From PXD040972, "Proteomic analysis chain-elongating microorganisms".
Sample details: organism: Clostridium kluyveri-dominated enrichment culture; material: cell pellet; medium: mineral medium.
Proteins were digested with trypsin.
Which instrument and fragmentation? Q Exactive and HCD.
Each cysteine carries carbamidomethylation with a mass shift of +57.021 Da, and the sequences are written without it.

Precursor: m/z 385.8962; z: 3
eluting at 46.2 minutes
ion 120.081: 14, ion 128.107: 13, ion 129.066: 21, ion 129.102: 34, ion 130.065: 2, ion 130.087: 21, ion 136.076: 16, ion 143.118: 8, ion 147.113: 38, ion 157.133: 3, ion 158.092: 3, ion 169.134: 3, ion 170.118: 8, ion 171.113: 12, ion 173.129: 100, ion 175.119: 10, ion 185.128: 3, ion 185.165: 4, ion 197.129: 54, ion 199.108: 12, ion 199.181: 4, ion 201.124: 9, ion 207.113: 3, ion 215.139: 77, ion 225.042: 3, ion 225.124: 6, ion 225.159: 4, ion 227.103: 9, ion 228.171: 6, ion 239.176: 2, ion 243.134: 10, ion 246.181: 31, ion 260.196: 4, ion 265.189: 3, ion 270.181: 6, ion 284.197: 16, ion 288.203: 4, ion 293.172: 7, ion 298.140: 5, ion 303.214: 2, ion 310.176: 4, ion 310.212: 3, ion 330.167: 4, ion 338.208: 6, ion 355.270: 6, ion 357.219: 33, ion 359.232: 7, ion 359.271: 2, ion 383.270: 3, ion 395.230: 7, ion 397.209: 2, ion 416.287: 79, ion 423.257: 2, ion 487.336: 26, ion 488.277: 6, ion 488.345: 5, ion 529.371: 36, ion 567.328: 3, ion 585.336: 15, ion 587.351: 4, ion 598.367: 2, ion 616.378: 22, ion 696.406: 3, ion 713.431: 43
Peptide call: SIEIPEAIRK
Certainty: firm
PTMs: none
Calculated monoisotopic mass: 1154.6659 Da
Precursor error: +0.7 ppm
Intensity explained: 38%
Bond coverage: 7 of 9
Residues whose order the peaks leave open: S1-I2, A7-I8
Fragment assignments:
ion 120.081: 14 ?, ion 128.107: 13 ?, ion 129.066: 21 ?, ion 129.102: 34 y1-18, ion 130.065: 2 ?, ion 130.087: 21 y1-17, ion 136.076: 16 ?, ion 143.118: 8 ?, ion 147.113: 38 y1, ion 157.133: 3 ?, ion 158.092: 3 ?, ion 169.134: 3 ?, ion 170.118: 8 ?, ion 171.113: 12 ?, ion 173.129: 100 a2, ion 175.119: 10 ?, ion 185.128: 3 ?, ion 185.165: 4 ?, ion 197.129: 54 ?, ion 199.108: 12 ?, ion 199.181: 4 ?, ion 201.124: 9 b2, ion 207.113: 3 ?, ion 215.139: 77 ?, ion 225.042: 3 ?, ion 225.124: 6 ?, ion 225.159: 4 ?, ion 227.103: 9 ?, ion 228.171: 6 ?, ion 239.176: 2 ?, ion 243.134: 10 ?, ion 246.181: 31 ?, ion 260.196: 4 ?, ion 265.189: 3 ?, ion 270.181: 6 ?, ion 284.197: 16 ?, ion 288.203: 4 ?, ion 293.172: 7 ?, ion 298.140: 5 internal PEA, ion 303.214: 2 y2, ion 310.176: 4 ?, ion 310.212: 3 ?, ion 330.167: 4 b3, ion 338.208: 6 ?, ion 355.270: 6 ?, ion 357.219: 33 y6^2+, ion 359.232: 7 ?, ion 359.271: 2 ?, ion 383.270: 3 ?, ion 395.230: 7 ?, ion 397.209: 2 ?, ion 416.287: 79 ?, ion 423.257: 2 ?, ion 487.336: 26 y4, ion 488.277: 6 ?, ion 488.345: 5 ?, ion 529.371: 36 ?, ion 567.328: 3 internal PEAIR, ion 585.336: 15 ?, ion 587.351: 4 ?, ion 598.367: 2 y5-18, ion 616.378: 22 y5, ion 696.406: 3 y6-17, ion 713.431: 43 y6